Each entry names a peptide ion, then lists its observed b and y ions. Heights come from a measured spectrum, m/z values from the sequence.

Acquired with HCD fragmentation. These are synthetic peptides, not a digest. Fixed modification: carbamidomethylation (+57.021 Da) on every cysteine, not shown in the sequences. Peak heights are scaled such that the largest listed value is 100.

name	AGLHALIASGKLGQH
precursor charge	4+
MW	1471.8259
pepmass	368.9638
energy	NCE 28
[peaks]
129.07;9[b2] 156.08;100[y1] 190.11;2[b4 2+]
227.62;4[y4 2+] 266.48;1[y8 3+] 282.17;3[b6 2+]
284.14;4[y2] 291.67;9[y5 2+] 304.18;4[y9 3+]
320.18;21[y6 2+] 341.16;39[y3] 363.70;67[y7 2+]
379.21;34[b4] 399.22;69[y8 2+] 411.24;86[y12 3+]
448.93;9[y13 3+] 450.25;36[b5] 454.24;54[y4]
455.76;19[y9 2+] 467.94;54[y14 3+] 512.30;7[y10 2+]
547.82;18[y11 2+] 563.33;48[b6] 582.34;8[y5]
616.35;11[y12 2+] 639.36;25[y6] 676.41;14[b7]
726.39;29[y7] 747.45;1[b8] 797.43;25[y8]
910.51;6[y9] 1023.59;2[y10]

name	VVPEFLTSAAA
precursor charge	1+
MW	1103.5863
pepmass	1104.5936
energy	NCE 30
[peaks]
199.14;26[b2] 232.13;14[y3] 296.20;12[b3]
319.16;14[y4] 420.21;19[y5] 425.24;22[b4]
533.29;23[y6] 572.31;88[b5] 680.36;15[y7]
685.39;100[b6] 786.44;38[b7] 873.47;15[b8]
906.46;99[y9] 944.51;27[b9] 1015.55;24[b10]

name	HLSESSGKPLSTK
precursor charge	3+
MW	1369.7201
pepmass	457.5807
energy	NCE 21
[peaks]
147.11;17[y1] 248.16;6[y2] 251.15;39[b2]
273.17;17[y5 2+] 335.19;4[y3] 365.73;9[y7 2+]
409.24;6[y8 2+] 413.71;10[b8 2+] 452.76;58[y9 2+]
462.23;3[b9 2+] 467.22;28[b4] 517.28;3[y10 2+]
518.77;4[b10 2+] 545.33;94[y5] 554.26;13[b5]
560.80;100[y11 2+] 562.29;6[b11 2+] 612.81;25[b12 2+]
617.34;59[y12 2+] 641.29;12[b6] 698.31;30[b7]
730.45;4[y7] 817.48;3[y8] 826.41;7[b8]
904.51;3[y9]

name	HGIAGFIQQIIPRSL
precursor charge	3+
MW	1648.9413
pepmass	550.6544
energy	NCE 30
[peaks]
110.07;3[imm(H)] 132.10;8[y1] 195.09;2[b2]
219.13;2[y2] 236.65;3[y4 2+] 292.15;2[b6 2+]
293.19;2[y5 2+] 308.17;4[b3] 348.70;13[b7 2+]
375.24;2[y3] 379.21;5[b4] 412.72;9[b8 2+]
436.23;12[b5] 472.29;81[y4] 476.75;9[b9 2+]
533.30;2[b10 2+] 583.30;100[b6] 585.37;56[y5]
696.38;48[b7] 698.46;48[y6] 716.41;1[b13 2+]
824.44;15[b8] 826.51;44[y7] 952.50;21[b9]
954.57;11[y8] 1065.58;4[b10]

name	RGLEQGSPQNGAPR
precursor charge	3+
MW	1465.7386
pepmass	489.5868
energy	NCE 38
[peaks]
175.12;12[y1] 214.13;3[b2] 228.63;4[b4 2+]
272.17;26[y2] 292.66;9[b5 2+] 321.17;6[b6 2+]
321.67;3[y6 2+] 327.21;26[b3] 343.21;7[y3]
364.69;2[b7 2+] 370.20;32[y7 2+] 400.23;47[y4]
456.26;65[b4] 514.27;100[y5] 584.32;23[b5]
627.32;1[y12 2+] 641.34;56[b6] 642.33;57[y6]
728.37;57[b7] 739.38;70[y7] 826.42;3[y8]
883.44;3[y9] 953.48;3[b9]

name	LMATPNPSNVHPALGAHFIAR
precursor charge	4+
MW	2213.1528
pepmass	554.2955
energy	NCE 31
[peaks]
175.12;7[y1] 245.13;34[b2] 246.16;2[y2]
316.17;11[b3] 322.19;4[y5 2+] 359.24;3[y3]
386.22;2[y7 2+] 417.22;4[b4] 442.76;4[y8 2+]
468.26;1[y13 3+] 478.28;2[y9 2+] 497.27;2[y14 3+]
506.31;8[y4] 526.80;35[y10 2+] 529.62;25[y15 3+]
567.64;6[y16 3+] 595.33;11[y11 2+] 599.99;26[y17 3+]
633.67;7[y18 3+] 643.37;6[y5] 657.35;1[y19 3+]
701.89;5[y13 2+] 714.40;2[y6] 745.40;8[y14 2+]
750.89;3[b15 2+] 771.43;12[y7] 786.40;1[b16 2+]
793.93;100[y15 2+] 850.95;13[y16 2+] 884.51;8[y8]
899.48;18[y17 2+] 955.55;5[y9] 1052.60;39[y10]
1189.66;6[y11] 1288.73;2[y12]

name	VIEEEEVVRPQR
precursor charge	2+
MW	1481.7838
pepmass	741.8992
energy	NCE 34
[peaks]
175.12;88[y1] 213.16;79[b2] 303.18;2[y2]
342.20;24[b3] 377.74;39[y6 2+] 400.23;98[y3]
442.26;61[y7 2+] 471.24;15[b4] 506.78;77[y8 2+]
556.33;11[y4] 571.30;100[y9 2+] 600.29;14[b5]
635.82;65[y10 2+] 655.40;11[y5] 692.36;64[y11 2+]
729.33;22[b6] 754.47;12[y6] 828.40;7[b7]
883.51;10[y7] 1012.55;12[y8] 1083.57;34[b9]
1141.60;17[y9] 1270.64;32[y10] 1308.68;29[b11]